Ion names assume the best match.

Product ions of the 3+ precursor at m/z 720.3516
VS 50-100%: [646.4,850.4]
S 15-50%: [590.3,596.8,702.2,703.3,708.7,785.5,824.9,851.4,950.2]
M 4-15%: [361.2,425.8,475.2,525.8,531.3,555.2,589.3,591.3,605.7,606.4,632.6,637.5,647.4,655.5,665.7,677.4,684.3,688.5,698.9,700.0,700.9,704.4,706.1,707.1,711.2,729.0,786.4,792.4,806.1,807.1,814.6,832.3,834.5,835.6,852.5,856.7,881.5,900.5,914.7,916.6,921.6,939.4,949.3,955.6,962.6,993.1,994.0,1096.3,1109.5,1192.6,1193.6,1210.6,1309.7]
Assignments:
361.2	y(2)
475.2	y(3)
590.3	y(4)
703.3	y(5)
850.4	y(6)
425.8	y(6) 2+
525.8	y(8) 2+
684.3	y(11) 2+
531.3	b(6)
792.4	b(9)
939.4	b(10)
1109.5	b(12)
555.2	b(12) 2+
1210.6	b(13)
605.7	b(13) 2+
1309.7	b(14)
655.5	b(14) 2+
729.0	b(15) 2+
785.5	b(16) 2+
993.1	b(19) 2+
832.3	y(6)-H2O
806.1	y(14)-H2O 2+
1192.6	b(13)-H2O
596.8	b(13)-H2O 2+
646.4	b(14)-H2O 2+
949.3	y(17) 2+ or y(7)
591.3	y(4) iso1
704.4	y(5) iso1
851.4	y(6) iso1
1193.6	b(13)-H2O iso1
Peptide call: FGGPATGM[Oxidation]GFGLTVFLDNWR
Match probability: 99%
Error: +1.1 ppm
Share of listed intensity explained: 65%
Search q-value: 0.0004
Measured neutral mass: 2158.033 Da
Order taken from the database: F1-T6, G7-G9, G11-L12

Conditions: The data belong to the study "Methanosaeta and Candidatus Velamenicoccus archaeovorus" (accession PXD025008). Sample details: run type: fraction series; organism: Methanosaeta and Candidatus Velamenicoccus archaeovorus (enrichment culture); material: cells; medium: methanogenic medium with limonene as carbon source; fraction: gel slice 01. Proteins were cut into peptides with trypsin. The instrument in this experiment was LTQ Orbitrap Velos; ions were fragmented by CID. MS2 resolution: low (0.5 m/z tolerance).